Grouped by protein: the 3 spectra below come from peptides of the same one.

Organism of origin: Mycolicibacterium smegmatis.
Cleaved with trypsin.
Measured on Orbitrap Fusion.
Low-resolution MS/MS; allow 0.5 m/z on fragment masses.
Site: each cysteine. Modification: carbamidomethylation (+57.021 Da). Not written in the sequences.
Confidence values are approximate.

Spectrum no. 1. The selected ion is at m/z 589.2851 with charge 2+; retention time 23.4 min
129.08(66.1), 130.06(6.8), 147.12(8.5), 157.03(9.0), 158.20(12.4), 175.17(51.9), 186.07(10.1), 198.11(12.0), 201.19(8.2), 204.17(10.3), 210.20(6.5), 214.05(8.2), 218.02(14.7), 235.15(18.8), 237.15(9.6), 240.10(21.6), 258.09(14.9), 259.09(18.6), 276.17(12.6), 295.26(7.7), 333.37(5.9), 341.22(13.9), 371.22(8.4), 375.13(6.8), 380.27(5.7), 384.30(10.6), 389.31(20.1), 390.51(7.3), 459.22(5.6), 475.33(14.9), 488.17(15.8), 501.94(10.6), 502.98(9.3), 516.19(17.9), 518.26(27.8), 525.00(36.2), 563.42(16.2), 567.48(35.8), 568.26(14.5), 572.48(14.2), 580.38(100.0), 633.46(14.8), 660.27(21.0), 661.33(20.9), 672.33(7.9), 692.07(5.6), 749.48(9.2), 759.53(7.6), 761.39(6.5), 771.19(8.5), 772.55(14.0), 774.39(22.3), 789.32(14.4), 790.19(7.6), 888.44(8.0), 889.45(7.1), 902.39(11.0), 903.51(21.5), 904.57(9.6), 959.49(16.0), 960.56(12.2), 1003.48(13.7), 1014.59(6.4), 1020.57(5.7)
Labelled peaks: 157.03 is y1-18, 175.17 is y1, 240.10 is b2-18, 258.09 is b2, 259.09 is y2-17, 276.17 is y2, 371.22 is b3-18 or y3-18, 389.31 is y3, 390.51 is y3 M+1, 518.26 is y4, 525.00 is y8^2, 580.38 is prec-18^2, 633.46 is y5, 660.27 is b5, 761.39 is a6, 789.32 is b6 or y6, 902.39 is b7, 903.51 is y7-17, 904.57 is y7-17 M+1, 1003.48 is b8
Best candidate: EQMRDELTR, probability 0.99

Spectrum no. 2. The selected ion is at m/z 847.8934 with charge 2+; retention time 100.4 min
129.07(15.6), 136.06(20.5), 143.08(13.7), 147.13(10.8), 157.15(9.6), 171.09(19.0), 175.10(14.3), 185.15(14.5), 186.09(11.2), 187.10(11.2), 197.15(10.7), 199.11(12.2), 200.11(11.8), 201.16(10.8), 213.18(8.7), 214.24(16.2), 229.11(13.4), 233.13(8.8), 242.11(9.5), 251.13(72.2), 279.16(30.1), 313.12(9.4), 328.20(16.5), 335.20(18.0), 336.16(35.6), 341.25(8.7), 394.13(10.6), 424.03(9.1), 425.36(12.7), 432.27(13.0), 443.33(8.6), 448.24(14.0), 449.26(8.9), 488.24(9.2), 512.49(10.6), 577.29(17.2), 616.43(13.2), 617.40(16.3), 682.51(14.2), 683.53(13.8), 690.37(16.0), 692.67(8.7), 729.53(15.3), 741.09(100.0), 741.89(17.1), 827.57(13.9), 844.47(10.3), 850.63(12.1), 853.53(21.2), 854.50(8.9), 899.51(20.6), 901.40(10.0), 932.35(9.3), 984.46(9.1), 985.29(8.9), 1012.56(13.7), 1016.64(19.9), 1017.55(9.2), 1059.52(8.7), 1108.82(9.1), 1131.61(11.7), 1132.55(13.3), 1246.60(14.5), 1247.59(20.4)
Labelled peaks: 129.07 is y1-18, 136.06 is Y immonium, 147.13 is y1, 251.13 is a2, 279.16 is b2, 335.20 is y3, 336.16 is b3, 448.24 is y4, 449.26 is b4, 577.29 is y5, 690.37 is y6, 853.53 is y7, 854.50 is y7 M+1, 1016.64 is y8, 1017.55 is y8 M+1, 1131.61 is y9, 1246.60 is y10, 1247.59 is b10
Best candidate: DYGLDDYYLELSTK, probability 0.99

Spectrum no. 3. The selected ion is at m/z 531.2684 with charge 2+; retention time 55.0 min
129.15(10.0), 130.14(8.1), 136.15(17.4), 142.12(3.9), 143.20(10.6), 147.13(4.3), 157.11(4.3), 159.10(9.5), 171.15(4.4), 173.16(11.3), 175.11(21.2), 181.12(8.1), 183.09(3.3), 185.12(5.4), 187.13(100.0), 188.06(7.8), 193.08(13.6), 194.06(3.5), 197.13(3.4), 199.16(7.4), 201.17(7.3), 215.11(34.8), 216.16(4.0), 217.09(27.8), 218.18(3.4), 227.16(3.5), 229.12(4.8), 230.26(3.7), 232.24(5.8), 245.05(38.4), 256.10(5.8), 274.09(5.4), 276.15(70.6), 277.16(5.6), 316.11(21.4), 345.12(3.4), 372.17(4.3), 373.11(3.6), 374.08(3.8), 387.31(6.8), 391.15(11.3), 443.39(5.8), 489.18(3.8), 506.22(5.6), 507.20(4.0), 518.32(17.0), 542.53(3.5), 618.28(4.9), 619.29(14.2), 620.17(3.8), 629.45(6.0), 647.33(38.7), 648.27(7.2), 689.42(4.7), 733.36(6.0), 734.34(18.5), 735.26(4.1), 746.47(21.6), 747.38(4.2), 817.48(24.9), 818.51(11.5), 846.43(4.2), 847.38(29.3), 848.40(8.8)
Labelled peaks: 157.11 is y1-18, 175.11 is y1, 217.09 is a2, 227.16 is b2-18, 245.05 is b2, 274.09 is y2, 316.11 is b3, 387.31 is y3, 518.32 is y4, 647.33 is y5, 648.27 is y5 M+1, 746.47 is y6, 747.38 is y6 M+1, 817.48 is y7, 818.51 is y7 M+1
Best candidate: DEAVEMIVR, probability 0.99

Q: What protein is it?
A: Threonine--tRNA ligase (thrS, A0QWG2).

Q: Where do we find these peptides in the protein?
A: EQMRDELTR (423-431), DYGLDDYYLELSTK (442-455), DEAVEMIVR (655-663).

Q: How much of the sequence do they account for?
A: Residue count: 32 covered of 684 total (5%).